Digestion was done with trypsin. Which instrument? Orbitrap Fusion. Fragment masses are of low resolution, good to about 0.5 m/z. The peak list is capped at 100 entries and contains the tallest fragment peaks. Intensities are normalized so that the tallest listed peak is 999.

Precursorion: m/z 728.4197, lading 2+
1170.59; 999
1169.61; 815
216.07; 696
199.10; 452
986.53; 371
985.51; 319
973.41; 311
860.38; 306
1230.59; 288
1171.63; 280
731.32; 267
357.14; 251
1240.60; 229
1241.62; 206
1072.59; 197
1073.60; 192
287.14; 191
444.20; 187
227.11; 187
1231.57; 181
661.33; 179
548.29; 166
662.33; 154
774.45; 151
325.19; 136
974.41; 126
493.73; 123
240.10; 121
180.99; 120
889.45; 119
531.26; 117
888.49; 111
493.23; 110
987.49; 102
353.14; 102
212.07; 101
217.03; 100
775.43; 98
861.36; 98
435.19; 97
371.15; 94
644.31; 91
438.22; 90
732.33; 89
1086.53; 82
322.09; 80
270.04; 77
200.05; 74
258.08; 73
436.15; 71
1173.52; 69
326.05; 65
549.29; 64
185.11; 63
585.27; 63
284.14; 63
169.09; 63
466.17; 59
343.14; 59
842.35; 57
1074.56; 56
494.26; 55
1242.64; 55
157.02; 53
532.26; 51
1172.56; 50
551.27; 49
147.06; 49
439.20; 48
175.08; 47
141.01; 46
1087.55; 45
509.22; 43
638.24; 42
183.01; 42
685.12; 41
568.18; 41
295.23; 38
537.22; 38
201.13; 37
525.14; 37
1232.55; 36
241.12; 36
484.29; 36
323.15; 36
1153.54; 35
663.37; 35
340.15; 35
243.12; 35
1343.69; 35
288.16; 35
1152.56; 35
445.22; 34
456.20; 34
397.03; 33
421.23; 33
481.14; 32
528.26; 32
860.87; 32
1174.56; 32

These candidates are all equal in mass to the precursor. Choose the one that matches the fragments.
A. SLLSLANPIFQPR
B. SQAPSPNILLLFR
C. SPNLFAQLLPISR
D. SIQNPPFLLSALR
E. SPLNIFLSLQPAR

Candidate B: SQAPSPNILLLFR.

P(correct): 0.99
Assignments: 175.08 -> y1, 322.09 -> y2, 435.19 -> y3, 548.29 -> y4, 661.33 -> y5, 774.45 -> y6, 888.49 -> y7, 985.51 -> y8, 493.73 -> y8^2, 1072.59 -> y9, 1169.61 -> y10, 585.27 -> y10^2, 1240.60 -> y11, 216.07 -> b2, 287.14 -> b3, 568.18 -> b6, 157.02 -> y1-18, 531.26 -> y4-17, 644.31 -> y5-17, 1152.56 -> y10-17, 199.10 -> b2-17, 270.04 -> b3-17, 551.27 -> b6-17, 532.26 -> y4-17+i, 549.29 -> y4+i, 775.43 -> y6+i, 1241.62 -> y11+i